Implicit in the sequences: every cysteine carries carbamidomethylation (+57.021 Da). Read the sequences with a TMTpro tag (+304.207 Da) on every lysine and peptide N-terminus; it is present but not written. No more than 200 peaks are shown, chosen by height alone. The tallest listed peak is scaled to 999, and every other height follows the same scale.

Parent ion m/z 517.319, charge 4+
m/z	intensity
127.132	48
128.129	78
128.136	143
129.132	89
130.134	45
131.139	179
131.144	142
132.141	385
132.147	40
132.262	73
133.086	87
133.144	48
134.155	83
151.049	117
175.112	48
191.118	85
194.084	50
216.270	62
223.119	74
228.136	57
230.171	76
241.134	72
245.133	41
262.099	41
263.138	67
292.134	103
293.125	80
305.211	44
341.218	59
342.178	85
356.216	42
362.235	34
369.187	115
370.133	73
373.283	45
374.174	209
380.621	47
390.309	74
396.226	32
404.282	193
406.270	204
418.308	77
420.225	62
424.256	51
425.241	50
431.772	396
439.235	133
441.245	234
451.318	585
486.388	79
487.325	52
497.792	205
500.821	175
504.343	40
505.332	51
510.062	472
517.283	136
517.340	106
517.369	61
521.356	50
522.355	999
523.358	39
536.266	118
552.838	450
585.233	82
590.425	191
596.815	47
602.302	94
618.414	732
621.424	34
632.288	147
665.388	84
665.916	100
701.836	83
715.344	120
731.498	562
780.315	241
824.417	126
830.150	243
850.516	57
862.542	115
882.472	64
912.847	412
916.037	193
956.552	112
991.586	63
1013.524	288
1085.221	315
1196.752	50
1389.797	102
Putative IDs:
* TVLIMELINNVAK - very strong
Modified residues: only the fixed ones; Formula: C81[13C]14H166N18[15N]4O25S; Monoisotopic mass: 2065.2466 Da; Backbone bonds with an ion: 9 of 12; Organism: Homo sapiens; Order not fixed by the main ion series: L7-N10
Peak labels:
* 522.355 = y2
* 618.414 = b3
* 451.318 = y1
* 731.498 = b4
* 132.141 = reporter ion
* 441.245 = internal INNV
* 374.174 = internal IME
* 406.270 = b1
* 590.425 = a3
* 131.139 = reporter ion
* 128.136 = reporter ion
* 131.144 = reporter ion
* 862.542 = b5
* 129.132 = reporter ion
* 342.178 = internal INN
* 134.155 = reporter ion
* 128.129 = reporter ion
* 991.586 = b6
* 341.218 = internal LIN
* 487.325 = b2-H2O
* 505.332 = b2
* 127.132 = reporter ion
* 133.144 = reporter ion
* 130.134 = reporter ion
* 356.216 = internal ELI
* 132.147 = reporter ion
* 504.343 = y2-H2O
* 523.358 = y2+i
* 621.424 = y3

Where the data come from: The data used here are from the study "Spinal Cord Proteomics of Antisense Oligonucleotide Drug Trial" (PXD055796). organism=Homo sapiens. Sample details: run type: fraction series; material: spinal cord tissue; extract: high-pH reversed-phase peptide fraction; fraction: 49. The sample was digested using trypsin. MS instrument: Orbitrap Astral | fragmentation: HCD.